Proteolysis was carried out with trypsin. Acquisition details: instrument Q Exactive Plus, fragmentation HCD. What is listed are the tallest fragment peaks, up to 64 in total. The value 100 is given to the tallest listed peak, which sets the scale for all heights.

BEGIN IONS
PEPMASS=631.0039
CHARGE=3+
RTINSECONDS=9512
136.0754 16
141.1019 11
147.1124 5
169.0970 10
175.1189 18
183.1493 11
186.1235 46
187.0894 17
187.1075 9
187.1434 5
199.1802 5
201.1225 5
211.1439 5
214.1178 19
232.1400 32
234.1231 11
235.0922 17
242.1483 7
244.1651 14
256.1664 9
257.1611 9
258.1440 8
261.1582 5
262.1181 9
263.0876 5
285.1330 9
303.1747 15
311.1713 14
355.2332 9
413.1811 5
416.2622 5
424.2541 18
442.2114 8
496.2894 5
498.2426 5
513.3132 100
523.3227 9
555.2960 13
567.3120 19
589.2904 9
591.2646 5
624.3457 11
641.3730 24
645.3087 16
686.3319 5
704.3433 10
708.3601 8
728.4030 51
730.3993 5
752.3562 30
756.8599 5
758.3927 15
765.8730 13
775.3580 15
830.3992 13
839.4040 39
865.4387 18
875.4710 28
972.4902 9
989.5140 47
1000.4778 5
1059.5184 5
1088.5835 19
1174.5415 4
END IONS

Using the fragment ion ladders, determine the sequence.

The 3+ precursor ion, m/z 631.0039, has neutral mass 1889.990 Da.

Starting from water plus a proton (19.018), the y series reads from the C-terminus:
y1 175.1189: +156.1011 = R
y2 232.1400: +57.0211 = G
y3 303.1747: +71.0347 = A
y4 416.2622: +113.0875 = L/I
y5 513.3132: +97.0510 = P
y6 641.3730: +128.0598 = Q
y7 728.4030: +87.0300 = S
y8 875.4710: +147.0680 = F
y9 989.5140: +114.0430 = N
y10 1088.5835: +99.0695 = V
From the last y ion up to MH+: 802.41 = an unresolved gap

b fragments, read from the N-terminus, starting with one proton (1.007):
b2 263.0876: +262.0803 = a gap (could be D + F, or D + M(+15.99), or M + M, in either order)
b(n) 591.2646: +328.1770 = an unresolved gap
b(n) 704.3433: +113.0787 = L/I

Joining the ladders at b 704.3433 and y 1088.5835: 99.08 = V

What the steps support is <262.0803><328.1770>LVVNFSQPLAGR; they leave the rest open. Leu and Ile weigh the same, so both are written L.

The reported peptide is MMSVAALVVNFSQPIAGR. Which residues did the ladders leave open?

The gap of 262.0803 is MM, calculated 262.081.
The gap of 328.1770 is SVAA, calculated 328.175.
The whole peptide comes to 1889.986 Da, against 1889.990 measured.

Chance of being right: 99%
Peak identities:
mz,ion
169.0970,int SV-H2O
175.1189,y1
183.1493,int PI-CO
186.1235,int VN-CO
187.1075,int SV
211.1439,int PI
214.1178,int VN
232.1400,y2
234.1231,int NF-CO
235.0922,a2
242.1483,int VAA
256.1664,int AAL
257.1611,y5++
258.1440,int SVA
262.1181,int NF
263.0876,b2
303.1747,y3
355.2332,int VAAL
416.2622,y4
496.2894,y5-NH3
513.3132,y5
591.2646,b6
624.3457,y6-NH3
641.3730,y6
686.3319,b7-H2O
704.3433,b7
728.4030,y7
875.4710,y8
972.4902,y9-NH3
989.5140,y9
1088.5835,y10